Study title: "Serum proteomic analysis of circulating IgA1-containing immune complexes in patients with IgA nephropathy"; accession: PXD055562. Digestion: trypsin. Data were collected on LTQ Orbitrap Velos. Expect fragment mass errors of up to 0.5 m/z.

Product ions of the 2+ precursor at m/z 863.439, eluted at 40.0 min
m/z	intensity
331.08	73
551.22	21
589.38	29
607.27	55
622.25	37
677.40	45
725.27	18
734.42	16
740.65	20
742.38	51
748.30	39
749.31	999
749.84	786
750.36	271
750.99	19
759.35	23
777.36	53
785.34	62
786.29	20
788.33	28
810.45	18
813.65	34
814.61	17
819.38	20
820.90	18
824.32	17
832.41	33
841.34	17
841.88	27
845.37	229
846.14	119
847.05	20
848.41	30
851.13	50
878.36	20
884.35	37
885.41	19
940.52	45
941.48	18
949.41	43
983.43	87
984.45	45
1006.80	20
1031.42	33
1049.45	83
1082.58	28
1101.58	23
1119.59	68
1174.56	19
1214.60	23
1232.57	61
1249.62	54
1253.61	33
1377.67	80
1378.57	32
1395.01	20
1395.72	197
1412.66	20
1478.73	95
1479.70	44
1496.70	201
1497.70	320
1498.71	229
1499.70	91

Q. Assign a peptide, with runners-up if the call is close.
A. LAEYSLGNTGLLYTPN [99%]

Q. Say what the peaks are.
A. y3 331.08; y5 607.27; b6 677.40; b7 734.42; y7-H2O 759.35; y7 777.36; b8 848.41; y8 878.36; b9 949.41; y10-H2O 1031.42; y10 1049.45; b11-H2O 1101.58; b11 1119.59; b12-H2O 1214.60; y12 1249.62; b13-H2O 1377.67; b13 1395.72; b14-H2O 1478.73; b14 1496.70

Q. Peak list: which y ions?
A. y3, y5, y7, y8, y10 and y12.

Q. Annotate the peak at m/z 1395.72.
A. The peak at m/z 1395.72 is the ion b13, which here means the first 13 residues (LAEYSLGNTGLLY), charge 1+.

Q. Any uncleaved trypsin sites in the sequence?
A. None present.